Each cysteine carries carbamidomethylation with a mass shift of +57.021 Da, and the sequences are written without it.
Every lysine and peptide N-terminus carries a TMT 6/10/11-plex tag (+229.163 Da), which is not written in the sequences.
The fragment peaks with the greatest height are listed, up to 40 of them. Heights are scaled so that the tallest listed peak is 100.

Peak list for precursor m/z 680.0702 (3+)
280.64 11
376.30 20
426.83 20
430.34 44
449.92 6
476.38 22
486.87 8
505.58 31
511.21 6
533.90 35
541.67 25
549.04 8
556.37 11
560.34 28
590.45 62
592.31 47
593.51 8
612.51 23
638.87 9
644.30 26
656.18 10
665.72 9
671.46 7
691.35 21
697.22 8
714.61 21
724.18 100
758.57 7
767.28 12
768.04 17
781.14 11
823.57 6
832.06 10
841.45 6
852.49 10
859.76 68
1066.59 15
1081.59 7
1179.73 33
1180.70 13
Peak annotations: 376.30: y1 +K, 592.31: y3 +SE, 691.35: y4 +V, 430.34: y6 2+ +PA, 486.87: y7 2+ +L, 556.37: b3 +VNL, 852.49: b7, 426.83: b7 2+, 476.38: b8 2+ +V, 1066.59: b9 +D, 533.90: b9 2+, 1179.73: b10 +L, 590.45: b10 2+, 638.87: b11 2+ +P, 724.18: b13 2+ +AV, 767.28: b14 2+ +S, 832.06: b15 2+ +E, 841.45: y6-H2O, 758.57: b14-H2O 2+, 1180.70: b10 13C
Call: VNLPGAAVDLPAVSEK
Reliability: near certain, 99%
Precursor error: +0.6 ppm
Share of listed intensity explained: 60%
Bond coverage: 10 of 15
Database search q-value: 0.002
Protein match: Pyruvate kinase PKM (PKM, P14618)
Species: Homo sapiens
Neutral mass: 2037.189 Da

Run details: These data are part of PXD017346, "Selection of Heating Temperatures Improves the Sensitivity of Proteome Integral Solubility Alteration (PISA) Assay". The biological material was derived from Homo sapiens. The study evaluates how the choice of heating temperatures affects the sensitivity of the proteome integral solubility alteration (PISA) thermal shift assay. Human cell line lysate was treated with a ligand (here 10 mM NAD) or control, heated at selected temperatures (52 and 54 °C), and the soluble fractions were compared by TMT-based quantitative proteomics. Digested with trypsin. Instrument and fragmentation method: Orbitrap Fusion, CID. Fragment m/z values are accurate only to about 0.5.